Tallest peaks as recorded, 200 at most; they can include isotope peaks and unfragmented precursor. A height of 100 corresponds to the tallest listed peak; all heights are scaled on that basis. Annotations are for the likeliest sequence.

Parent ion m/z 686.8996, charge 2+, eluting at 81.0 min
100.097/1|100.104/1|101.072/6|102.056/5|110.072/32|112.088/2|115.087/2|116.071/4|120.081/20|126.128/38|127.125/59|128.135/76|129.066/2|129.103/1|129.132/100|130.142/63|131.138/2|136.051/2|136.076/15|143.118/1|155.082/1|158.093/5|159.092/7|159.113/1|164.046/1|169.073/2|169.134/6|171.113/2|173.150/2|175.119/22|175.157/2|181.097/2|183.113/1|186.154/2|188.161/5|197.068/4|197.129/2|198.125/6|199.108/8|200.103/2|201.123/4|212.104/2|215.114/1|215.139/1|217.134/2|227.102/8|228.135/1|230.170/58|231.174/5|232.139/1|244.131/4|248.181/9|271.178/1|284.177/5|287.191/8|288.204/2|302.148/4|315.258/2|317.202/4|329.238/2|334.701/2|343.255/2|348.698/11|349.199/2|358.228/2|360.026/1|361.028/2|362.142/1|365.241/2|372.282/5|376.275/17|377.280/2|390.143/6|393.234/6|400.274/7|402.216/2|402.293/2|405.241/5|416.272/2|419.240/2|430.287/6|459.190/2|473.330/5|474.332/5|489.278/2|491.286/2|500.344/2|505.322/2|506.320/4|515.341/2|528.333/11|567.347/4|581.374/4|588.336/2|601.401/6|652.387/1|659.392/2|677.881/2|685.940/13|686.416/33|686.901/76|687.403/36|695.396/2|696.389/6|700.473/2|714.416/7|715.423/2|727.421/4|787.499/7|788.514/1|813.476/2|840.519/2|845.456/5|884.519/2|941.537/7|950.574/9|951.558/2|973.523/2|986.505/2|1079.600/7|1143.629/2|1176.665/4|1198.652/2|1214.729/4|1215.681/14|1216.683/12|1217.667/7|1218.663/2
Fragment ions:
mz,ion
489.28,y4+
659.39,y6+ +VA
845.46,y7+ +W
973.52,y8+ +Q
287.19,b1+ +(tmt)-G
400.27,b2+ +L
528.33,b3+ +Q
714.42,b4+ +W
813.48,b5+ +V
884.52,b6+ +A
696.39,b4-H2O+
372.28,a2+
500.34,a3+
686.42,a4+
677.88,precursor-H2O++
686.90,precursor++
101.07,imm. Q
112.09,imm. R-NH3
159.09,imm. W
230.17,intact tag
126.13,reporter
127.13,reporter
128.14,reporter
129.13,reporter
130.14,reporter
131.14,reporter
231.17,intact tag isotope
687.40,precursor++ isotope
715.42,b4+ isotope
Sequences that fit:
1. (tmt)-GLQWVARISN [60%]
2. something unlisted [40%]
Observed mass: 1371.785 Da

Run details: The sample material stems from Felis catus. The study looks for serum protein biomarkers of feline primary cardiomyopathy with congestive heart failure. Serum from cats with cardiomyopathy and congestive heart failure, cats with asymptomatic cardiomyopathy and healthy cats was compared by TMT-based quantitative proteomics. Each run is a TMT sixplex pool of five samples plus a pooled internal standard. Conditions of this sample: material: serum. Protein digestion was performed with trypsin. The instrument was Q Exactive.